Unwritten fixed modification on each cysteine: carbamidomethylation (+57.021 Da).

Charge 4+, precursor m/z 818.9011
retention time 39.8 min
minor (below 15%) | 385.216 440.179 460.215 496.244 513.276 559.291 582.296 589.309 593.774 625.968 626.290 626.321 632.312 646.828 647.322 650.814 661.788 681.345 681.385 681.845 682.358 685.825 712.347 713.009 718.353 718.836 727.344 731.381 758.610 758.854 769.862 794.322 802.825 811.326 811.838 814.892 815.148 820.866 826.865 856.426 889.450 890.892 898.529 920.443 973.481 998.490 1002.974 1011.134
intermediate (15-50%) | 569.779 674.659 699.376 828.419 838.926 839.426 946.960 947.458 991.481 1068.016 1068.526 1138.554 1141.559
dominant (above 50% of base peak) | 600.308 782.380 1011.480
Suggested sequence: KLPNVELMHNDSGQITDEIFYEVSAGHTK
Reliability: 99%
Competing matches: none close
Chemical formula: C143H222N38O48S
Monoisotopic mass: 3271.5819 Da
Error: -2.0 ppm
Share of listed intensity explained: 77%
What each peak is: 1011.480 b(18)++; 600.308 y(6); 782.380 b(14)++; 828.419 y(8); 1068.526 b(19)++ iso1; 991.481 y(9); 699.376 y(7); 1068.016 b(19)++; 947.458 b(17)++ iso1; 839.426 b(15)++ iso1; 1138.554 y(10); 946.960 b(17)++; 1141.559 b(20)++; 569.779 y(10)++; 674.659 b(18)+++; 838.926 b(15)++; 632.312 y(17)+++; 889.450 b(16)++; 513.276 y(5); 496.244 y(9)++; 1011.134 y(27)+++; 681.845 y(12)-H2O++; 712.347 b(19)+++; 758.854 y(27)++++ iso1; 718.353 b(13)++; 681.385 b(6); 758.610 y(27)++++; 385.216 y(3); 682.358 y(7)-NH3; 626.321 y(11)++; 440.179 int(FYE); 973.481 y(9)-H2O; 582.296 y(6)-H2O; 1002.974 b(18)-NH3++

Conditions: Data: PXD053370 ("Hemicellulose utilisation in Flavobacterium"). Derived from Flavobacterium sp. F52. Recorded for this sample: strain: DSM2064 (UW101); material: whole cells; medium: minimal A medium with xyloglucan. For digestion, trypsin was used. Instrument = Orbitrap Fusion.